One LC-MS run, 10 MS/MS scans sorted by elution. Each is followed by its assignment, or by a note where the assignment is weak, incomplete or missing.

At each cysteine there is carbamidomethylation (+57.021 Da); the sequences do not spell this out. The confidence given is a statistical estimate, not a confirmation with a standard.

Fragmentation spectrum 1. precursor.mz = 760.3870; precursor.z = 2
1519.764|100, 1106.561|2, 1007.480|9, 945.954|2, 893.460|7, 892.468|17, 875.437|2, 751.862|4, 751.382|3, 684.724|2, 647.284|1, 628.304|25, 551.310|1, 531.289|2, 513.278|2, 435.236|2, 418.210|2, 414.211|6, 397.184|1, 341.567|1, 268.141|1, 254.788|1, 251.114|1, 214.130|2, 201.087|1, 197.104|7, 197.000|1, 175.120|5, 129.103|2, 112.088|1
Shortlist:
  GRAEVN[+0.9840]GSNAKPYR (very likely)
Mods: deamidation on N6
Source protein: Large ribosomal subunit protein uL4 (rplD, A0A0B7H216)
Measured neutral mass: 1518.759 Da
Assigned peaks:
112.088: imm. R-NH3
175.120: y1+
197.104: b2-NH3+
201.087: internal-AE
214.130: b2+
268.141: b3-NH3+
397.184: b4-NH3+
414.211: b4+
418.210: y3-NH3+
435.236: y3+
513.278: b5+
628.304: b6+
751.382: p-H2O++
875.437: y8-NH3+
892.468: y8+
1106.561: y10+
1519.764: p+

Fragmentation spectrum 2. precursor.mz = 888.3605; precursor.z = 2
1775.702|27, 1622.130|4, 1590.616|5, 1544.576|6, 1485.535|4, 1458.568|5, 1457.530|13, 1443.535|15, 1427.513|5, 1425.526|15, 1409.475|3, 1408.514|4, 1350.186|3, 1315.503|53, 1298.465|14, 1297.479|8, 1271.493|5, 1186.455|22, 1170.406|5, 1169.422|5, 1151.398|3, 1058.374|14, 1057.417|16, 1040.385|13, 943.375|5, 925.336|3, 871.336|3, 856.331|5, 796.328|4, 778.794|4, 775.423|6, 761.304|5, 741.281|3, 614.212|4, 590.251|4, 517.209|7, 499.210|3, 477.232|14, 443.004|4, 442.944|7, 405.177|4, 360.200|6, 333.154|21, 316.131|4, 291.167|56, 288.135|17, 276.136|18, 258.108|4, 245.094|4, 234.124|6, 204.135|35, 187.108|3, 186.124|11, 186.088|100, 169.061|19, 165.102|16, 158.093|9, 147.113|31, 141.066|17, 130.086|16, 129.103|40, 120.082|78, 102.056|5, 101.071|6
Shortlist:
  ANFQEENSNNEGESGK with a sodium ion in place of a proton (+21.982 Da); the site is not settled (very likely)
Source protein: Flagellar filament outer layer protein FlaA (FUT82_03550, A0A0B7GV46)
Measured neutral mass: 1774.706 Da
Assigned peaks:
101.071: imm. Q
102.056: imm. E
120.082: imm. F
129.103: y1-H2O+
130.086: y1-NH3+
147.113: y1+
158.093: a2+
169.061: b2-NH3+
186.088: b2+
186.124: y2-H2O+
187.108: y2-NH3+
204.135: y2+
258.108: internal-QE
276.136: internal-FQ
291.167: y3+
316.131: b3-NH3+
333.154: b3+
405.177: internal-FQE
477.232: y5+
590.251: b5+
856.331: y8+
943.375: y9+
1040.385: y10-NH3+
1057.417: y10+
1169.422: y11-NH3+
1186.455: y11+
1297.479: y12-H2O+
1298.465: y12-NH3+
1315.503: y12+
1485.535: b13+
1590.616: y14+
1775.702: p+

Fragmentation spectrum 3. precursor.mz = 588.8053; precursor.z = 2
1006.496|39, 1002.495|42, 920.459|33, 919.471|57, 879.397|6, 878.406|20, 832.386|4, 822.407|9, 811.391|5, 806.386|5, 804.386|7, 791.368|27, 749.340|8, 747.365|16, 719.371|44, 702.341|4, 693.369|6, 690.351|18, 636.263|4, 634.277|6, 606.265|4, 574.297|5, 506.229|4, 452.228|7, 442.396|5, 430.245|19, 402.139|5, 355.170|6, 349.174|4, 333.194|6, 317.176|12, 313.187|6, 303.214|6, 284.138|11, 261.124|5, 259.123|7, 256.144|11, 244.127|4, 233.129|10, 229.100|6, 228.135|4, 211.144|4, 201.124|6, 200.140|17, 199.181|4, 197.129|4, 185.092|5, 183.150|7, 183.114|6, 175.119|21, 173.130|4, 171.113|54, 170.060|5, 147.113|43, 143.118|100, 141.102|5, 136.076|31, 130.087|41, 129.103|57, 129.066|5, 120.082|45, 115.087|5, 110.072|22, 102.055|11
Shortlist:
  GLSPEQLPWK with a sodium ion in place of a proton (+21.982 Da); the site is not settled (very likely)
Measured neutral mass: 1175.596 Da
Assigned peaks:
129.103: y1-H2O+
130.087: y1-NH3+
143.118: a2+
147.113: y1+
171.113: b2+
333.194: y2+
430.245: y3+
506.229: b5+
634.277: b6+
719.371: a7+
747.365: b7+
804.386: y6-H2O+
822.407: y6+
919.471: y7+
1006.496: y8+

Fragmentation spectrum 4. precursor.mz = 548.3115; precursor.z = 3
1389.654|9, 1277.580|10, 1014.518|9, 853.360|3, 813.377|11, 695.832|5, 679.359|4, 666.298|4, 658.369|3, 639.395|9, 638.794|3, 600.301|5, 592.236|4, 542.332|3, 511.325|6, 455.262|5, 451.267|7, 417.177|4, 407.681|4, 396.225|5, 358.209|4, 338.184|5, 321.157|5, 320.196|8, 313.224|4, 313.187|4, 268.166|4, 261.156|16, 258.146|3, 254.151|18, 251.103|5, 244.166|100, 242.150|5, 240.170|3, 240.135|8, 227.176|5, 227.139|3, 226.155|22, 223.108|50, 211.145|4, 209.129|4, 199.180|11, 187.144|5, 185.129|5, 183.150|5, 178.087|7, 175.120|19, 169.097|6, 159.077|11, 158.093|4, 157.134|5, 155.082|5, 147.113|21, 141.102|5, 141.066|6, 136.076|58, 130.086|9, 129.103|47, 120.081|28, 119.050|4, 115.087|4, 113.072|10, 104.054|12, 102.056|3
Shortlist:
  GTILAGVEKDFPGIPK selected as M+1 (likely)
Measured neutral mass: 1641.913 Da (M+1 peak)
Assigned peaks:
102.056: imm. E
120.081: imm. F
129.103: y1-H2O+
130.086: y1-NH3+
141.066: b2-H2O+
147.113: y1+
159.077: b2+
226.155: y2-H2O+
227.139: y2-NH3+
242.150: internal-LAG
244.166: y2+
254.151: b3-H2O+
268.166: internal-PGI
417.177: internal-DFPG
451.267: y8++
511.325: y5+

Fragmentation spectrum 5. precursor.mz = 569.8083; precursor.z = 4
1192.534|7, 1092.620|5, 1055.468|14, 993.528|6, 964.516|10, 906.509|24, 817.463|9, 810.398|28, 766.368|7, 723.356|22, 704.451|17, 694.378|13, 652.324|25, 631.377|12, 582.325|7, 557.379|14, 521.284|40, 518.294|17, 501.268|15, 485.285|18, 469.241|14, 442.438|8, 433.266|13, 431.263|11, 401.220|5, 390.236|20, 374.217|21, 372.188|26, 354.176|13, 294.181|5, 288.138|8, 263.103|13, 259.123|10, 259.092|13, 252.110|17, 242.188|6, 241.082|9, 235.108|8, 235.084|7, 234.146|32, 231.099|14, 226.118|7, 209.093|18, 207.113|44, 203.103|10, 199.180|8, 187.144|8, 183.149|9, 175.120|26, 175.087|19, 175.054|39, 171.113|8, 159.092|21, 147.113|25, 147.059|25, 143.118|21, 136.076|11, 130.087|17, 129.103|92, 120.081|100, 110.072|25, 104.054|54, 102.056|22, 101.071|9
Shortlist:
  NKEPLTEEEIKFWIQGVSK selected as M+1 (near certain)
Mods: none
Source protein: thymidine phosphorylase (FUT82_12420, A0AAE6IV10)
Measured neutral mass: 2275.204 Da (M+1 peak)
Assigned peaks:
101.071: imm. Q
102.056: imm. E
120.081: imm. F
129.103: y1-H2O+
130.087: y1-NH3+
147.113: y1+
159.092: imm. W
226.118: b2-NH3+
234.146: y2+
354.176: b3-H2O+
372.188: b3+
390.236: y4+
469.241: b4+
501.268: y5-NH3+
518.294: y5+
582.325: b5+
631.377: y6+
817.463: y7+
964.516: y8+
1092.620: y9+

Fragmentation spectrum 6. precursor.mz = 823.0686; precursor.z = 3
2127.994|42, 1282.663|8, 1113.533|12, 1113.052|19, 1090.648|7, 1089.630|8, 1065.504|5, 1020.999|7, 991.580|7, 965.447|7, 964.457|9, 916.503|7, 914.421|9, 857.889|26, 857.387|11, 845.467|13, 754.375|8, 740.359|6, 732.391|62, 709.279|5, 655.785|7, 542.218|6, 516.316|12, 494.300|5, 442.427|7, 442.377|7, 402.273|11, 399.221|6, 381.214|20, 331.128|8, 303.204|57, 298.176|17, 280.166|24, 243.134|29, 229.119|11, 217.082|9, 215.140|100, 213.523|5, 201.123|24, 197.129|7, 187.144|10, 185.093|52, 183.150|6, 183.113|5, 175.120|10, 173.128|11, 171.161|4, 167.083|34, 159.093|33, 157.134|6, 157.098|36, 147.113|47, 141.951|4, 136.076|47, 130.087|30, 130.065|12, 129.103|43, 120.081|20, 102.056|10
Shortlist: no confident match
Measured neutral mass: 2466.184 Da

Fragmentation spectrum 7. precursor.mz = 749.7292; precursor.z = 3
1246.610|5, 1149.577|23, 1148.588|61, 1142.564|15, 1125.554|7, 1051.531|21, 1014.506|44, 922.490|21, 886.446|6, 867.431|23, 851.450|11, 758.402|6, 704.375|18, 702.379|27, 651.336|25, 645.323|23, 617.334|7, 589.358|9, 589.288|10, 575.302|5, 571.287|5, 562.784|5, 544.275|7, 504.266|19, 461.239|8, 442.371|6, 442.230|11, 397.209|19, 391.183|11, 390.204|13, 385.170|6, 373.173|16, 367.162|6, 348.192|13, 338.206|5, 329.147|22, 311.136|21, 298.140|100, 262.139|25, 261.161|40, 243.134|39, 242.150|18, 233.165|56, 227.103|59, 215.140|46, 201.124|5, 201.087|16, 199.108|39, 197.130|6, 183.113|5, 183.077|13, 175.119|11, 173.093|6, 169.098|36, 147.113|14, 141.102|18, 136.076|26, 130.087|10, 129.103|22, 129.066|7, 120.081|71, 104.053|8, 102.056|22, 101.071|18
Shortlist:
  FIEAQIPAEVPEASLFIEDK selected as M+1 (near certain)
Mods: none
Source protein: ATP-dependent RNA helicase RhlB (Modular protein) (FUT82_12175, A0A0B7GRH9)
Measured neutral mass: 2246.166 Da (M+1 peak)
Assigned peaks:
101.071: imm. Q
102.056: imm. E
120.081: imm. F
129.103: y1-H2O+
130.087: y1-NH3+
147.113: y1+
233.165: a2+
261.161: b2+
262.139: y2+
298.140: internal-PAE
311.136: internal-EAQ-H2O
329.147: internal-EAQ
348.192: internal-SLF
373.173: y3-H2O+
385.170: internal-PEAS
390.204: b3+
391.183: y3+
397.209: internal-PAEV
442.230: internal-IEAQ
461.239: b4+
504.266: y4+
571.287: b5-H2O+
645.323: internal-PEASLF
651.336: y5+
702.379: b6+
851.450: y7+
922.490: y8+
1051.531: y9+
1148.588: y10+

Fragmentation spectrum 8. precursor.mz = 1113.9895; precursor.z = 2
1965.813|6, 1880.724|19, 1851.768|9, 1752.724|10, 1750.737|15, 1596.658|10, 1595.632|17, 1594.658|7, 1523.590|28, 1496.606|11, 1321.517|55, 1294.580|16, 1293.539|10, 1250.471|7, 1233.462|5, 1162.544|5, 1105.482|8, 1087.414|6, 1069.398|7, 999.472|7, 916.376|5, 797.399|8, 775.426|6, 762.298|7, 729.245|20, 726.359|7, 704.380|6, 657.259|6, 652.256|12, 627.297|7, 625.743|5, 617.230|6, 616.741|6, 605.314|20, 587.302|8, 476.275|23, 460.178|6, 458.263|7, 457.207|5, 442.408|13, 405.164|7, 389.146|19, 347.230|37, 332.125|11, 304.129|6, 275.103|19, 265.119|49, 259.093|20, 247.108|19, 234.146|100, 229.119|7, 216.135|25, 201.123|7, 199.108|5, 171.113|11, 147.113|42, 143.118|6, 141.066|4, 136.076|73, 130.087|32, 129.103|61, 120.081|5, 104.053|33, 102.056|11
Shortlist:
  EYGGAGGDNLMYAMAVEELSK and a sodium ion in place of a proton (+21.982 Da), position not fixed by the fragments (very likely)
Source protein: Cyclohex-1-ene-1-carbonyl-CoA dehydrogenase (bcd, A0A0B7GY05)
Measured neutral mass: 2225.964 Da
Assigned peaks:
102.056: imm. E
104.053: imm. M
129.103: y1-H2O+
130.087: y1-NH3+
136.076: imm. Y
143.118: internal-AV-CO
147.113: y1+
171.113: internal-AV
201.123: internal-LS
216.135: y2-H2O+
229.119: internal-VE
234.146: y2+
259.093: internal-EE
347.230: y3+
458.263: y4-H2O+
476.275: y4+
587.302: y5-H2O+
605.314: y5+
627.297: y11-H2O++
704.380: y6+
729.245: b8+
775.426: y7+
1069.398: b11-H2O+
1087.414: b11+
1105.482: p-NH3++
1233.462: b12-NH3+
1250.471: b12+
1321.517: b13+
1523.590: b15+
1880.724: b18+

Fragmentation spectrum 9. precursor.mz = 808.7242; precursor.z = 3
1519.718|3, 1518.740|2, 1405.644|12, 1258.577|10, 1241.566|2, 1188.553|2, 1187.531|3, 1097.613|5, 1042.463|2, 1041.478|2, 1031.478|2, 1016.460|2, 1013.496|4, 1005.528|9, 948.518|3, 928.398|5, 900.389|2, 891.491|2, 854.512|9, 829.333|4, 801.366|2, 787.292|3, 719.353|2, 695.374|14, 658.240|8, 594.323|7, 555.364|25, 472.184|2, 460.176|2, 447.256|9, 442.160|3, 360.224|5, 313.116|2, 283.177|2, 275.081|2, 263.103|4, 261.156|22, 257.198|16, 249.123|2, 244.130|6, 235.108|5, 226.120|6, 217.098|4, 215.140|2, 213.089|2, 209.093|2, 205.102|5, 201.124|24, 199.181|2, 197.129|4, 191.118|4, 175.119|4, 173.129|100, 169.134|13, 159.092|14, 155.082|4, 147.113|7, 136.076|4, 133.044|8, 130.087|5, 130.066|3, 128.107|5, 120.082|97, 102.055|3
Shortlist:
  SLFDGGTEVIFACGGPVTFSVNK and a sodium ion in place of a proton (+21.982 Da), position not fixed by the fragments (very likely)
Source protein: BMP family ABC transporter substrate-binding protein (FUT82_12460, A0AAE6M7N3)
Measured neutral mass: 2423.151 Da
Assigned peaks:
102.055: imm. E
120.082: imm. F
130.087: y1-NH3+
133.044: imm. C(cam)
147.113: y1+
155.082: internal-GP
169.134: internal-PV-CO
173.129: a2+
197.129: internal-PV
201.124: b2+
217.098: internal-FS-H2O
235.108: internal-FS
244.130: y2-NH3+
249.123: internal-TF
261.156: y2+
275.081: internal-CGG
360.224: y3+
447.256: y4+
594.323: y5+
695.374: y6+
829.333: b8+
891.491: y8+
928.398: b9+
948.518: y9+
1005.528: y10+
1013.496: a10+
1041.478: b10+
1188.553: b11+
1241.566: b12-H2O+

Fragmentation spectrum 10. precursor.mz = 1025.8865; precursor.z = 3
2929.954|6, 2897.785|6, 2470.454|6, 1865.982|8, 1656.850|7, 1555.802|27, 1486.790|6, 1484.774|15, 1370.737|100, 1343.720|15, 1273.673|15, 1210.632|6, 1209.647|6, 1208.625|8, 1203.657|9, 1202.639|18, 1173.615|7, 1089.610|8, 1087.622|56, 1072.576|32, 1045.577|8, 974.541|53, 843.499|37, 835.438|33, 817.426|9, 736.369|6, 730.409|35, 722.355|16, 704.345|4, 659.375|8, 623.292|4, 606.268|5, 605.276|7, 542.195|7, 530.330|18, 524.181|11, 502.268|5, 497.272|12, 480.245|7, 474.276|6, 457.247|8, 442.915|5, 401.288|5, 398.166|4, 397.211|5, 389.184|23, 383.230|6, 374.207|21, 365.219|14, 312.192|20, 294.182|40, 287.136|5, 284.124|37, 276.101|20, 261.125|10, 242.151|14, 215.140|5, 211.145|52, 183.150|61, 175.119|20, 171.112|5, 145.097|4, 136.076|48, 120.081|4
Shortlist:
  IGAM[+15.9949]LSFVPIYPLTANPADIMLAEELIR selected as M+1 (near certain)
Mods: oxidation on M4
Source protein: 6-phospho-beta-glucosidase (bglA, A0A0B7GVP2)
Measured neutral mass: 3074.638 Da (M+1 peak)
Assigned peaks:
120.081: imm. F
136.076: imm. Y
171.112: b2+
175.119: y1+
183.150: internal-PI-CO
211.145: internal-PI
215.140: internal-LT
242.151: b3+
261.125: internal-M[+15.9949]L
276.101: internal-GAM[+15.9949]
284.124: internal-PAD
287.136: internal-TAN
294.182: internal-PLT-H2O
312.192: internal-PLT
374.207: internal-PIY
383.230: internal-PLTA
389.184: b4+
397.211: internal-PADI
398.166: internal-NPAD
401.288: y3+
474.276: a5+
497.272: internal-PLTAN
502.268: b5+
530.330: y4+
659.375: y5+
730.409: y6+
736.369: b7+
817.426: b8-H2O+
835.438: b8+
843.499: y7+
974.541: y8+
1045.577: b10+
1087.622: y9+
1202.639: y10+
1208.625: b11+
1273.673: y11+
1343.720: y24++
1370.737: y12+
1484.774: y13+
1555.802: y14+
1656.850: y15+

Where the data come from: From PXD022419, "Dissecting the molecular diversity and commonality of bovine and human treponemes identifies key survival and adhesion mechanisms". The digest was prepared with trypsin. Acquisition instrument: Q Exactive.